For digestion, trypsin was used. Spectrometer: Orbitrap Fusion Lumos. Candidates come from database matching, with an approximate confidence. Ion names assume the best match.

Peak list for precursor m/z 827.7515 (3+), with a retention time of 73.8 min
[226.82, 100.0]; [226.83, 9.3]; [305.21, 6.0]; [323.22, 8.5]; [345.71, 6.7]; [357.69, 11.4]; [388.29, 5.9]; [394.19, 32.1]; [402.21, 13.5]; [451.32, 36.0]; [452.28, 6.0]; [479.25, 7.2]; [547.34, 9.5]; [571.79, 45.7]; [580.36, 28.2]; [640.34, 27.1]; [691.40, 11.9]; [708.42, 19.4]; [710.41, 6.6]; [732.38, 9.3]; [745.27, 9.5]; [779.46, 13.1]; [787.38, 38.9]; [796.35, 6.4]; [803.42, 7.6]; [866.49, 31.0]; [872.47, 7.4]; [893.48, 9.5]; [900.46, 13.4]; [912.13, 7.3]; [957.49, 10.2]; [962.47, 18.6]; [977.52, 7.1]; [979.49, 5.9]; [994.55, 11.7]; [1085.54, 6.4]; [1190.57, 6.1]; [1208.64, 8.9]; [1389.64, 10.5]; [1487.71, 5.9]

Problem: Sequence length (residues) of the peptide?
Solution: 17 residues.

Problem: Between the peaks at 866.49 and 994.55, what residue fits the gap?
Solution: Gap 128.06: glutamine (Q), residue mass 128.06.

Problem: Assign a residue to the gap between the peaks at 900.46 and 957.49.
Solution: A difference of 57.03 is observed; it matches glycine (G), residue mass 57.02.

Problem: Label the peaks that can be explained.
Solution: y1 at 451.32; y2 at 580.36; y3 at 708.42; y4 at 779.46; y5 at 866.49; y6 at 994.55; y8 at 1208.64; b1 at 452.28; b3 at 640.34; b4 at 787.38; b5 at 900.46; b6 at 957.49; b7 at 1085.54; b11 at 1487.71; y3-NH3 at 691.40; y3-H2O^2+ at 345.71; y6-NH3 at 977.52; b6-CH4SO at 893.48; a5 at 872.47; cleaved tag at 305.21

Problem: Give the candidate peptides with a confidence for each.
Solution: (tmtpro)-FGMM(ox)LGQGMDVQSAQEK(tmtpro) [0.98]